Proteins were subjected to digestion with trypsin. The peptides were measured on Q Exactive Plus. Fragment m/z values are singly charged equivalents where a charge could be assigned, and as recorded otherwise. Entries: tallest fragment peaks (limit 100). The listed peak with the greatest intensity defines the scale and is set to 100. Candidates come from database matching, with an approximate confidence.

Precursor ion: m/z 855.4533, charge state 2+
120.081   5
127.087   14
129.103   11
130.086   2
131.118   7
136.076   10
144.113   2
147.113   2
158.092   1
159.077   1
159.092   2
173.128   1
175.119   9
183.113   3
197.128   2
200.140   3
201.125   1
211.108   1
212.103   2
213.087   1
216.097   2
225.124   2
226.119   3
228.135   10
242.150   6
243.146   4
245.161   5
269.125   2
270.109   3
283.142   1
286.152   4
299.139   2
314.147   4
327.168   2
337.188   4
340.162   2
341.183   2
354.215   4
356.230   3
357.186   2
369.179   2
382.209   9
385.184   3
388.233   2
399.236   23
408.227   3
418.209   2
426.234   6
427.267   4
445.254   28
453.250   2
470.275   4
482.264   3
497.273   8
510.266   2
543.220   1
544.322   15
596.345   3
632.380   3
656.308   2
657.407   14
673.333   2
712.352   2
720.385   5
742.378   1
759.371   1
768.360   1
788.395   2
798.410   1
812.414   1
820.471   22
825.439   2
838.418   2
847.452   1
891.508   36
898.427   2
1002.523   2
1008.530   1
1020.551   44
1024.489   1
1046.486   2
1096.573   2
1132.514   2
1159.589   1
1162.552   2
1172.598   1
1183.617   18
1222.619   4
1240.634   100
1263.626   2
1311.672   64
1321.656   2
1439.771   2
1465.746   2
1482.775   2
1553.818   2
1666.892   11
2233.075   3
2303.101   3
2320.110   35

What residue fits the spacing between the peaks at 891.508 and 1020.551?
Between the peaks lies a gap of 129.043, matching glutamate (E), for which the residue mass is 129.043.

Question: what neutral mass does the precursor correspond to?
From (m/z − 1.00728) × 2 we get 1708.892 Da.

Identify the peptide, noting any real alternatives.
LNK[Carbamyl]AGYEAYLVGGGVR (confidence 0.90)

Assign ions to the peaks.
- 136.08: imm. Y
- 158.09: y1-NH3
- 175.12: y1
- 200.14: a2
- 211.11: b2-NH3
- 228.14: b2
- 243.15: internal K[Carbamyl]A
- 286.15: internal NK[Carbamyl]
- 382.21: b3-NH3
- 388.23: y4
- 399.24: b3
- 445.25: y5
- 453.25: b4-NH3
- 470.28: b4
- 510.27: b5-NH3
- 544.32: y6
- 657.41: y7
- 673.33: b6-NH3
- 820.47: y8
- 891.51: y9
- 1020.55: y10
- 1183.62: y11
- 1222.62: y12-H2O
- 1240.63: y12
- 1311.67: y13
- 1465.75: y14-NH3
- 1482.78: y14

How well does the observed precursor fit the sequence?
Error +1.4 ppm vs. calculated m/z 855.4521.

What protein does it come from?
Poly(A) polymerase I (pcnB, A0A4Q2EAC4), residues 64 to 79.

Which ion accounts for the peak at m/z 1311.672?
The annotation at m/z 1311.672 is y13, which stands for the last 13 residues (AGYEAYLVGGGVR), charge 1+.

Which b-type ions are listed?
b2, b3 and b4.